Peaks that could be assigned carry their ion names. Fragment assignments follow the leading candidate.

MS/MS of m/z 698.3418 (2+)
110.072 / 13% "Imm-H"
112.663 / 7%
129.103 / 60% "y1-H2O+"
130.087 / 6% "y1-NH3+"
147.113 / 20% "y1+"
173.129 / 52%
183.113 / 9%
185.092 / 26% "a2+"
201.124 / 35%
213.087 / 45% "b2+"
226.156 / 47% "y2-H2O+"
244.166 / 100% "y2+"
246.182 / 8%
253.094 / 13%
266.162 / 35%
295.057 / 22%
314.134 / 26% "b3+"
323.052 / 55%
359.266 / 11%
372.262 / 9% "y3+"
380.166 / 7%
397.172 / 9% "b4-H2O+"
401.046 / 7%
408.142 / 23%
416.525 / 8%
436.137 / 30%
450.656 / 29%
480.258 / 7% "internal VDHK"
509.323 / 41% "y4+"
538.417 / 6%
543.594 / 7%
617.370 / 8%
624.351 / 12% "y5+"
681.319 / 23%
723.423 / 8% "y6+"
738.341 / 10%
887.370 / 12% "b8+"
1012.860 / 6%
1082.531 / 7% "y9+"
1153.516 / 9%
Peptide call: PDTTEEVDHKPK (near certain)
Elemental formula: C59H94N16O23
Monoisotopic mass: 1394.6678 Da
Error: +0.9 ppm
Backbone bonds with an ion: 8 of 11
From protein: Na(+)/H(+) exchange regulatory cofactor NHE-RF3 (PDZK1, Q5T2W1)
Residues: 366-377
Taxon: Homo sapiens
Residues the ladder does not order: P1-D2, T4-E6

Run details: Species: Homo sapiens. Ion dissociation was performed by HCD.